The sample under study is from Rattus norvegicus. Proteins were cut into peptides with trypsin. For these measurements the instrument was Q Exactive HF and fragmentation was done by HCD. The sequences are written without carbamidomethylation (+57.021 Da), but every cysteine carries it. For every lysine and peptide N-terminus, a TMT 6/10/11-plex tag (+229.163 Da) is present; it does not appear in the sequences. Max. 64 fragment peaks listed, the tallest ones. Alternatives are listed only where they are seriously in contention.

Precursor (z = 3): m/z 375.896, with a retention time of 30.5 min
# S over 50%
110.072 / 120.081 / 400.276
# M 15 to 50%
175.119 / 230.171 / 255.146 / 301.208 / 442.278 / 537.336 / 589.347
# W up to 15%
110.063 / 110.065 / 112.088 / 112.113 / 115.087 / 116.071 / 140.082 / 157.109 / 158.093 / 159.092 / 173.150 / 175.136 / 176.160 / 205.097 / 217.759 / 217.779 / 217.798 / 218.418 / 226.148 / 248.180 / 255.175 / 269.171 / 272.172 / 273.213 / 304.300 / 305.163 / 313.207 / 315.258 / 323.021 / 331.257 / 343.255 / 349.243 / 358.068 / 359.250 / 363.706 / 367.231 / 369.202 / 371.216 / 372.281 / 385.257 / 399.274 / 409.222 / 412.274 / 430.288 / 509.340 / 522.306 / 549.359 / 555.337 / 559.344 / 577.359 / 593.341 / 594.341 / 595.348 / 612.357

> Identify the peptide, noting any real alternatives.
- AVHFGLPR: secure, 99%

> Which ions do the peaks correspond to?
110.072 (immonium H); 112.088 (immonium R-NH3); 120.081 (immonium F); 157.109 (y1-H2O); 158.093 (y1-NH3); 175.119 (y1); 205.097 (internal FG); 230.171 (intact tag); 255.146 (y2-NH3); 269.171 (b3++); 272.172 (y2); 273.213 (a1); 301.208 (b1); 363.706 (y6++); 371.216 (b5++); 372.281 (a2); 385.257 (y3); 400.276 (b2); 442.278 (y4); 509.340 (a3); 537.336 (b3); 589.347 (y5)

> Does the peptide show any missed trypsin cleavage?
Missed cleavages: none.

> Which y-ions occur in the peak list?
y1, y2, y3, y4, y5 and y6.

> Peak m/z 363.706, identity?
m/z 363.706: y6++, the last 6 residues (HFGLPR), charge 2+.